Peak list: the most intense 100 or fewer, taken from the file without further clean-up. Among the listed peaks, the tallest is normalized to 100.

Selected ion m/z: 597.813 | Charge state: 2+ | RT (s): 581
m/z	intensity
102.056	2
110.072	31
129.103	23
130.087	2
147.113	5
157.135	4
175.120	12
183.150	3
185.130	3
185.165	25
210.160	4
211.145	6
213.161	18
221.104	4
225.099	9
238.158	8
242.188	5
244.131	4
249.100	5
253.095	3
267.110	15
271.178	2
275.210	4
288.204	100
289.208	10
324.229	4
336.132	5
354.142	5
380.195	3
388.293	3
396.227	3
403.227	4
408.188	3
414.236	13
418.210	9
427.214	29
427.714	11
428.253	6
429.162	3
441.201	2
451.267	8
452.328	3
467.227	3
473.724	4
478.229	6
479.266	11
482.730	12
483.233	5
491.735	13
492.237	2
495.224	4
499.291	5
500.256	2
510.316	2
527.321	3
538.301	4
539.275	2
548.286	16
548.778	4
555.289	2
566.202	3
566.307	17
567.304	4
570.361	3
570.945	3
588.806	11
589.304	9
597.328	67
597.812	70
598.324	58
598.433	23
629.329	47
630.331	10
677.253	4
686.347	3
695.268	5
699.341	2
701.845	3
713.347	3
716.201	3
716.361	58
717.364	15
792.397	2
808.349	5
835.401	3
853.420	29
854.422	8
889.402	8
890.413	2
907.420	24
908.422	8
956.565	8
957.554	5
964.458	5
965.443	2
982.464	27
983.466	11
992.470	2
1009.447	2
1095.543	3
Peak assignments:
102.06 → immonium E
110.07 → immonium H
175.12 → y(1)+
185.17 → a(2)+
213.16 → b(2)+
225.10 → int. HS
249.10 → int. EH-H2O
267.11 → int. EH
271.18 → y(2)-NH3+
288.20 → y(2)+
289.21 → y(2)+ 13C
336.13 → int. EHS-H2O
354.14 → int. EHS
380.20 → int. LEH
403.23 → y(3)+
418.21 → y(7)-H2O++
427.21 → y(7)++
427.71 → y(7)++ 13C
429.16 → int. SPED
451.27 → a(4)+
467.23 → int. LEHS
479.27 → b(4)+
482.73 → y(8)-H2O++
483.23 → y(8)-H2O++ 13C
491.74 → y(8)++
492.24 → y(8)++ 13C
539.28 → y(9)-H2O++
548.29 → b(5)-H2O+
588.81 → precursor-H2O++
589.30 → precursor-H2O++ 13C
597.81 → precursor++
629.33 → y(5)+
630.33 → y(5)+ 13C
699.34 → y(6)-NH3+
716.36 → y(6)+
717.36 → y(6)+ 13C
792.40 → b(7)+
853.42 → y(7)+
854.42 → y(7)+ 13C
889.40 → b(8)-H2O+
890.41 → b(8)-H2O+ 13C
907.42 → b(8)+
908.42 → b(8)+ 13C
964.46 → y(8)-H2O+
965.44 → y(8)-NH3+
982.46 → y(8)+
983.47 → y(8)+ 13C
1095.54 → y(9)+
Match: VLEHSPEDIR
Confidence in the match: confident, 99%
Other candidates: n/a
PTMs: none
Chemical formula: C51H83N15O18
Share of listed intensity explained: 66%
Cleavages seen: 8 of 9
From protein: Bacterial transferase hexapeptide (Six repeats) (DEACI_2065, A0A8S0VYL9)
Protein positions: 58-67
Neutral mass: 1193.611 Da
Order not fixed by the main ion series: P6-E7

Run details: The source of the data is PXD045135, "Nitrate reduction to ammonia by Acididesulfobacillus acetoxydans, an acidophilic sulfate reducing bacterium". The analysed material came from Acididesulfobacillus acetoxydans. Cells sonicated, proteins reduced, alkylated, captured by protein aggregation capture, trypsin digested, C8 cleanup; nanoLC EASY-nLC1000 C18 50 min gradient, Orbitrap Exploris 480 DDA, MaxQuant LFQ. Sample details: strain: DSM 29876; material: cells; medium: anoxic basal medium with glycerol and yeast extract; time: mid-exponential phase; treatment: nitrate as electron acceptor (20 mM nitrate). For digestion, trypsin was used. Instrument: Orbitrap Exploris 480; fragmentation: HCD.